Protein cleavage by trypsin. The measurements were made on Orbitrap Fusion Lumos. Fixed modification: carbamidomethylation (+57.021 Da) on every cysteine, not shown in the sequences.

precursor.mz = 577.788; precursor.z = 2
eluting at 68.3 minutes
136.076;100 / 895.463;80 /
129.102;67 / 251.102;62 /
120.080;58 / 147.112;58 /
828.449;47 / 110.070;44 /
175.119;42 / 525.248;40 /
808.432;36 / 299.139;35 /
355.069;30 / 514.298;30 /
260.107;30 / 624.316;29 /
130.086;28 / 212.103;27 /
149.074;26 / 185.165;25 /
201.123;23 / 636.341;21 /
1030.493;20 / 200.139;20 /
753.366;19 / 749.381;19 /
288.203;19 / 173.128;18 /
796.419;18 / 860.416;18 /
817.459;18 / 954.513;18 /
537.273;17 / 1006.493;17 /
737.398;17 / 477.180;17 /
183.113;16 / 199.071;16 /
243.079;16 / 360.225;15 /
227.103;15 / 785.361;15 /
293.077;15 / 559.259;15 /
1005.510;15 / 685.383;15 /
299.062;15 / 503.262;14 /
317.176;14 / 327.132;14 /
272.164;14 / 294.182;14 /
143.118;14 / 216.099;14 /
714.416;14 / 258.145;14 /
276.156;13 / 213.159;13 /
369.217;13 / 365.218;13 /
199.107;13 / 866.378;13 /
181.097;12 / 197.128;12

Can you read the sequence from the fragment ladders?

At charge 2+, a precursor m/z of 577.788 gives a neutral mass of 1153.561 Da.

Series: y; read from: C-terminus; start: water plus a proton (19.018):
y1 147.112: +128.094 = K
y2 294.182: +147.070 = F
y3 365.218: +71.036 = A
y4 525.248: +160.030 = C(+57.02)
y5 624.316: +99.068 = V
y6 737.398: +113.082 = L/I
y7 808.432: +71.034 = A
y8 895.463: +87.031 = S
Taking the last y ion from MH+ leaves 259.11 = perhaps C(+57.02) + V, or M + Q (order unknown)

Partial sequence: {259.11}SALVCAFK. Mass does not tell L from I, so L stands for either.

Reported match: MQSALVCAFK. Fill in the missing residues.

Gap 259.11 -> MQ (259.099)
Total: 1153.562 Da calculated, 1153.561 Da from the precursor.

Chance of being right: 0.99
Explained peaks:
m/z 147.112: y1
m/z 294.182: y2
m/z 365.218: y3
m/z 525.248: y4
m/z 624.316: y5
m/z 737.398: y6
m/z 808.432: y7
m/z 895.463: y8
m/z 260.107: b2
m/z 129.102: y1-H2O
m/z 130.086: y1-NH3
m/z 1005.510: y9-H2O
m/z 1006.493: y9-NH3
m/z 503.262: y9-H2O++
m/z 243.079: b2-NH3
m/z 120.080: immonium F